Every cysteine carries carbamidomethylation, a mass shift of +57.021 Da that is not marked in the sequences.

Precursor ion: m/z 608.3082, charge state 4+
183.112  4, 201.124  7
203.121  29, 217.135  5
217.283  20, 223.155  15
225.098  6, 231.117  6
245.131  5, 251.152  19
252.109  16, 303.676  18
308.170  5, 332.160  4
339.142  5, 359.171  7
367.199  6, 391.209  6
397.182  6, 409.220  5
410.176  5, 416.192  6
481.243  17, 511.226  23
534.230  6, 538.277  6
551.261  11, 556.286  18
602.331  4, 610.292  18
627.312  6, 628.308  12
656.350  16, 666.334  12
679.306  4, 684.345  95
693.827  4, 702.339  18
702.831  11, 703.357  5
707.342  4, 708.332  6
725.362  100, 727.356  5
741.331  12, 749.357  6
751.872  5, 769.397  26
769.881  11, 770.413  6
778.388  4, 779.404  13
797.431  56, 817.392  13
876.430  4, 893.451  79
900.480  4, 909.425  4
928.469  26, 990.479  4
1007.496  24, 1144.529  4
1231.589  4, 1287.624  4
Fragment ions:
m/z 367.199: y3
m/z 481.243: y4
m/z 628.308: y5
m/z 725.362: y6
m/z 893.451: y8
m/z 1007.496: y9
m/z 1231.589: y11
m/z 702.339: y13++
m/z 751.872: y14++
m/z 817.392: y15++
m/z 727.356: y21+++
m/z 251.152: b2
m/z 308.170: b3
m/z 409.220: b4
m/z 556.286: b5
m/z 684.345: b7
m/z 797.431: b8
m/z 928.469: b9
m/z 708.332: y6-NH3
m/z 876.430: y8-NH3
m/z 990.479: y9-NH3
m/z 693.827: y13-NH3++
m/z 391.209: b4-H2O
m/z 538.277: b5-H2O
m/z 666.334: b7-H2O
m/z 703.357: b14-H2O++
m/z 223.155: a2
m/z 656.350: a7
m/z 900.480: a9
m/z 183.112: int(VT-H2O)
m/z 201.124: int(VT)
m/z 203.121: int(MV-CO)
m/z 217.135: int(IM-CO)
m/z 225.098: int(SH)
m/z 231.117: int(MV)
m/z 245.131: int(IM)
m/z 252.109: int(HN)
m/z 339.142: int(SHN)
m/z 359.171: int(PFN)
m/z 397.182: int(TASH)
m/z 410.176: int(ASHN)
m/z 416.192: int(PFNG)
Suggested sequence: HLGTFAGIMVTASHNPAPFNGYK
Assignment confidence: confident
Alternative assignments: n/a
Modifications: none; Error: +3.6 ppm; Protein: Phosphoglucomutase (IGS65_002860, A0AAX1K4R5); Taxon: Streptococcus mutans; Neutral mass: 2429.204 Da; Stretches of unproven order: H1-L2, A6-G7, T11-A12, S13-H14, P16-A17, G21-K23

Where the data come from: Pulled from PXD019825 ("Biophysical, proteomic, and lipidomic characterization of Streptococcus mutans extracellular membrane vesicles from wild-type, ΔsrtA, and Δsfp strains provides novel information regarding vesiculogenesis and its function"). Source species: Streptococcus mutans serotype C. The sample: material: cytoplasmic membrane; medium: Terleckyj defined medium; genotype: wild type. Peptides were generated by digestion with trypsin. The instrument in this experiment was Q Exactive HF.